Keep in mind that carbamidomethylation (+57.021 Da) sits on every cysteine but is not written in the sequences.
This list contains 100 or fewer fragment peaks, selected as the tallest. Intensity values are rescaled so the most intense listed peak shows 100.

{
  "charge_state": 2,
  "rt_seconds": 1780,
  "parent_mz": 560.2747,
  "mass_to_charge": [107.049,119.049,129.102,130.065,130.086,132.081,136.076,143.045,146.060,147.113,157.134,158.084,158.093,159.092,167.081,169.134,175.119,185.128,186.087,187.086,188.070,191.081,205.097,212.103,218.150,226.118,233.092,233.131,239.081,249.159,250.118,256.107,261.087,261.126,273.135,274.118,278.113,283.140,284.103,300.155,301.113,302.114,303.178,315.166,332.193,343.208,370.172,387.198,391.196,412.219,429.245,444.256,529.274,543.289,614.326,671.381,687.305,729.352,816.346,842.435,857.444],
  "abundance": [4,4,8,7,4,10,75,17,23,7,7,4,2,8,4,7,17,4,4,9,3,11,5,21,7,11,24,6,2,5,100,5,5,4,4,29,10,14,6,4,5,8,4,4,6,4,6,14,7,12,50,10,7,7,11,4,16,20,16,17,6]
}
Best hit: NYLDANPNAK (confident, 99%)
Chemical formula: C48H74N14O17 | Theoretical neutral mass: 1118.5356 Da | Share of listed intensity explained: 55% | Cleavages seen: 8 of 9 | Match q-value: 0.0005 | Residues the ladder does not order: N1-Y2
Peak assignments:
- a2, 250.118
- Y immonium, 136.076
- y4, 429.245
- internal-NP, 212.103
- y7, 729.352
- y8, 842.435
- internal-ANP, 283.140
- y4-NH3, 412.219
- y6, 614.326
- b2, 278.113
- y1-H2O, 129.102
- b3, 391.196
- y2, 218.150
- y1, 147.113
- y5, 543.289
- y3, 332.193
- b2-NH3, 261.087
- internal-DAN, 301.113
- internal-AN, 186.087
- y3-NH3, 315.166
- y1-NH3, 130.086
- internal-LDA, 300.155
- internal-AN-CO, 158.093

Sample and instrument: Organism(s): Synechococcus elongatus PCC 7942 = FACHB-805. Recorded for this sample: strain: PCC 7942; material: isolated thylakoid membranes; genotype: wild type; medium: BG11; treatment: growth light (40 µmol photons m-2 s-1); time: 14 days. For digestion, trypsin was used. The instrument in this experiment was Q Exactive.